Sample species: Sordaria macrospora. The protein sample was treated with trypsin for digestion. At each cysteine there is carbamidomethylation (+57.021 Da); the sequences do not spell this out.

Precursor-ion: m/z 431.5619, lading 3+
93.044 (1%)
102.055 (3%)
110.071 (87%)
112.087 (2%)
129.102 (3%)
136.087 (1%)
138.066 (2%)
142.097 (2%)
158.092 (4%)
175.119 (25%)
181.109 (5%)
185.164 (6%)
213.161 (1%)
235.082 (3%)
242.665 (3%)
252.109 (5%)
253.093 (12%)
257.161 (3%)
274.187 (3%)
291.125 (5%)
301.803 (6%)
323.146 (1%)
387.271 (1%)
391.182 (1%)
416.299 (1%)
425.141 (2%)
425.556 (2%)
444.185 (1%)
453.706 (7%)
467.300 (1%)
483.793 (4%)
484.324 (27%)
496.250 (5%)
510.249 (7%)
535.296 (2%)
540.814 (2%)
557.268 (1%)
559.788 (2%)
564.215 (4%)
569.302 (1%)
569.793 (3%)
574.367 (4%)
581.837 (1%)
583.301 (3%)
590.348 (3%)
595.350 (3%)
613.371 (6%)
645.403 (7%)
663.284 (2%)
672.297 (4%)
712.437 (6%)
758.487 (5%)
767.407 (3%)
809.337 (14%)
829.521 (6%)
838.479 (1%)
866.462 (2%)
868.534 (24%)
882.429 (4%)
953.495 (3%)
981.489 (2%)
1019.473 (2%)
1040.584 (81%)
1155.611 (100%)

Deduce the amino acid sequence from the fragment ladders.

The precursor at m/z 431.5619 with charge 3+ has a neutral mass of 1291.664 Da.

y-ion series, C-terminus onward, starting at 19.018 (water plus a proton):
y1 175.119: +156.101 = R
y2 274.187: +99.068 = V
y3 387.271: +113.084 = L/I
y4 484.324: +97.053 = P
y5 613.371: +129.047 = E
y6 712.437: +99.066 = V
y7 868.534: +156.097 = R
y9 1040.584: +172.050 = a gap (could be D + G, in either order)
y10 1155.611: +115.027 = D
From the last y ion to the intact peptide (MH+): 137.06 = H

Beginning at a proton (1.007), read the b ions from the N-terminus:
b2 253.093: +252.086 = a gap (could be D + H, in either order)
b4 425.141: +172.048 = a gap (could be D + G, in either order)

What the steps support is HD[172.048]RVEPLVR; they leave the rest open. L stands for leucine or isoleucine, which have the same mass.

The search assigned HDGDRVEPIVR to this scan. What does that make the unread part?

GD weighs 172.048, for the gap of 172.048.
Peptide mass: 1291.663 Da (calculated).

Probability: 0.99
Annotated peaks:
ion	m/z
y10	1155.61
imm(H)	110.07
y9	1040.58
y4	484.32
y1	175.12
y7	868.53
b2	253.09
b8^2	453.71
b9^2	510.25
y6	712.44
y5	613.37
internal-IV-28	185.16
b5^2	291.13
y1-17	158.09
b5-17	564.22
y10-17^2	569.79
y5-18	595.35
y4^2	242.67
y2-17	257.16
imm(E)	102.06
b2-18	235.08
y2	274.19
b6-17	663.28
prec-18^3	425.56
imm(R-17)	112.09
b4	425.14
b10^2	559.79
internal-IV	213.16
internal-DGDR	444.19
y3	387.27
y10-18^2	569.30
y4-17	467.30